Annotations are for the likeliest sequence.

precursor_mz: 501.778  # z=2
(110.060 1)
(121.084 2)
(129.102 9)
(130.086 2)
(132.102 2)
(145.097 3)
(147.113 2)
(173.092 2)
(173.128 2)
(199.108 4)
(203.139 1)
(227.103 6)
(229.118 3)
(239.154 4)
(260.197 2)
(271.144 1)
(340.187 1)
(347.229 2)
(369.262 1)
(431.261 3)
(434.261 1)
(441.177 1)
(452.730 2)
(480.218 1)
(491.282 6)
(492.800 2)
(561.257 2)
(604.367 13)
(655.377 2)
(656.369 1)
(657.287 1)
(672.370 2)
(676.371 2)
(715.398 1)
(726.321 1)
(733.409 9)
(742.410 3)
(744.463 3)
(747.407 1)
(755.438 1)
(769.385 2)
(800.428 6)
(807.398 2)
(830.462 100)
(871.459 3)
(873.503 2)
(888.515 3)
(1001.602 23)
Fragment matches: y1+ = 147.113, y2+ = 260.197, y3+ = 347.229, y4+ = 434.261, y5+ = 491.282, y6+ = 604.367, y7+ = 733.409, y8+ = 830.462, b2+ = 173.092, y1-H2O+ = 129.102, y1-NH3+ = 130.086, y7-H2O+ = 715.398, a2+ = 145.097, int. TP = 199.108, int. PE = 227.103, int. PEL = 340.187
Sequences that fit: {"ATPELGSSLK": "99%"}
Chemical formula: C43H75N11O16
Calculated mass: 1001.5393 Da
Intensity explained: 65%
Cleavages seen: 8 of 9
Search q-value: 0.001
From protein: WD repeat-containing protein 26 (WDR26, Q9H7D7)
Position in protein: 106-115

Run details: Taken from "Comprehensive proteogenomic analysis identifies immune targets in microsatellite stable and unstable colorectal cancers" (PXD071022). The origin of the sample is Homo sapiens. Sample details: material: primary tumor tissue (colon); clinical group: gastrointestinal stromal tumor; extract: HLA class I peptides (W6/32 immunoprecipitation). Undigested sample; no protease applied. The instrument was Orbitrap Ascend.